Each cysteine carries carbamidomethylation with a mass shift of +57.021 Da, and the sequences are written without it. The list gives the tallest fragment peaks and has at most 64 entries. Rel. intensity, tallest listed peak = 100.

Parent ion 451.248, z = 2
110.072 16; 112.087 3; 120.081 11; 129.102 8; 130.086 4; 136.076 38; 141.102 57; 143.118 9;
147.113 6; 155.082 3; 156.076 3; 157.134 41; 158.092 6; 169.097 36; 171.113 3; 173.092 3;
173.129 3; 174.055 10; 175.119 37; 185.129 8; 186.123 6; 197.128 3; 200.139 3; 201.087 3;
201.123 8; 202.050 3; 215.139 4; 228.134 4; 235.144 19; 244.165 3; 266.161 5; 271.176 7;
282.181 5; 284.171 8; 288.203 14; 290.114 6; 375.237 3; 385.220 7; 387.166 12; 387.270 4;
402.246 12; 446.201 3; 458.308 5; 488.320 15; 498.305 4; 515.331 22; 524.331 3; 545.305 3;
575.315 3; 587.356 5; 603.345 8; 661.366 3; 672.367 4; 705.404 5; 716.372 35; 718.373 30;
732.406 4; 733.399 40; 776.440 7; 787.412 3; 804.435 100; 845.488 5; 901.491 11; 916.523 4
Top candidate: W[+31.9898]PALNLR (confidence 70%); PW[+31.9898]ALNLR (confidence 20%)
Precursor neutral mass: 900.481 Da
Fragment assignments, taking the likeliest candidate: 112.09 -> imm(R-17), 158.09 -> y1-17, 175.12 -> y1, 271.18 -> y2-17, 288.20 -> y2, 385.22 -> y3-17, 387.17 -> b3, 402.25 -> y3, 498.31 -> y4-17, 515.33 -> y4, 901.49 -> precursor

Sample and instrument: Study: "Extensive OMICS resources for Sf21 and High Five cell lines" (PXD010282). Organisms in this study: Spodoptera frugiperda and Trichoplusia ni. Digested with trypsin. Peaks come from MaxQuant's processed lists, in which most multiply charged fragments are given as 1+.